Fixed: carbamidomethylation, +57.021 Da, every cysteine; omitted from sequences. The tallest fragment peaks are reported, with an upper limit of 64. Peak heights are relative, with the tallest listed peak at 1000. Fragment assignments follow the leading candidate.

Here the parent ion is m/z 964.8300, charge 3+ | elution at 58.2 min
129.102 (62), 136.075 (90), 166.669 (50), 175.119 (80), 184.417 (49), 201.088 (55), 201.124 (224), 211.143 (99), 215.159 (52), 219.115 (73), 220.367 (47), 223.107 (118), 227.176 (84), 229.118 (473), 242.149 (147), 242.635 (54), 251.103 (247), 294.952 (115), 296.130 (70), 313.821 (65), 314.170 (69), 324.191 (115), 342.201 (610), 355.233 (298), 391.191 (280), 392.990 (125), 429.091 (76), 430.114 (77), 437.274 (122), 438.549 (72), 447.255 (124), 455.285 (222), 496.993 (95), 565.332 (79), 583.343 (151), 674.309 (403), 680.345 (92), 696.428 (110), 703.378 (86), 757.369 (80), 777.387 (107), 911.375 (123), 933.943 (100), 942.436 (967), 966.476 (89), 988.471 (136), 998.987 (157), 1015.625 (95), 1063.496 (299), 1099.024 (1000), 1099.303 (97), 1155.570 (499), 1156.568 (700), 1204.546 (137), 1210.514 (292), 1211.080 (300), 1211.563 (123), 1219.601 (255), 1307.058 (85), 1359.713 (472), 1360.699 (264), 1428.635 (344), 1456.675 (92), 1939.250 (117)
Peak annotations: 175.119 (y_1); 201.088 (AE internal); 201.124 (a_2); 211.143 (LP internal); 227.176 (LL internal); 229.118 (b_2); 242.149 (LQ internal); 314.170 (IAE internal); 324.191 (b_3-H2O); 342.201 (b_3); 355.233 (LLQ internal); 391.191 (y_3); 437.274 (b_4-H2O); 455.285 (b_4); 565.332 (b_5-H2O); 583.343 (b_5); 674.309 (y_6); 696.428 (b_6); 942.436 (y_18 2+); 988.471 (y_9); 998.987 (y_19 2+); 1063.496 (y_20 2+); 1099.024 (y_21 2+); 1155.570 (y_22 2+); 1204.546 (y_11); 1211.080 (y_23-NH3 2+); 1219.601 (y_23 2+); 1428.635 (y_13)
Suggested sequence: EVLLQIAELPATSVSHSESNLPADSER
Probability correct: 99%
Modifications: none
Formula: C123H202N34O46
Matched intensity: 62%
Taxon: Homo sapiens
Precursor neutral mass: 2891.468 Da
Stretches of unproven order: E1-V2, P10-V14, S15-H16, S17-E18, S19-L21, P22-D24, S25-E26

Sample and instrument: The specimen is from Homo sapiens. The digest was prepared with trypsin. Method used for fragmentation: HCD.